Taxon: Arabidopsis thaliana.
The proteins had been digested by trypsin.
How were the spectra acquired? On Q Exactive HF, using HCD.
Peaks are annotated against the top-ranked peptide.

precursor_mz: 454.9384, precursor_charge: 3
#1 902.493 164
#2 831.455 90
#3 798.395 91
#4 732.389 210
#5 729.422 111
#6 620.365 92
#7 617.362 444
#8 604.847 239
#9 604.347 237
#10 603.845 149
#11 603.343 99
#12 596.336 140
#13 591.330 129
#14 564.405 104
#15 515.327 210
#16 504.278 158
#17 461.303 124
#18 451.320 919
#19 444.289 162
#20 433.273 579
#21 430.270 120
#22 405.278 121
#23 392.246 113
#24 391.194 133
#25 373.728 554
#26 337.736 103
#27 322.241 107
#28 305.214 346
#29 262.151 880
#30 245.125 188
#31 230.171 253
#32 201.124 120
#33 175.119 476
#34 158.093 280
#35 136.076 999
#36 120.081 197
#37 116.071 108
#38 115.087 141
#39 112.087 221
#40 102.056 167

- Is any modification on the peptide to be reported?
  Yes, the following: a TMTpro tag on the N-terminus.

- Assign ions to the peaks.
  y1 = 175.119, y2 = 262.151, y3 = 391.194, y4 = 504.278, y5 = 617.362, y6 = 732.389, y7 = 831.455, y8 = 902.493, b4^2 = 373.728, b5^2 = 430.270, y1-17 = 158.093, y2-17 = 245.125, b2-17 = 515.327, b4-17 = 729.422, immonium E = 102.056, immonium R-17 = 112.087, tag ion = 305.214

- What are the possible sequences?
  [+304.2071]-RAVDLIESR - confident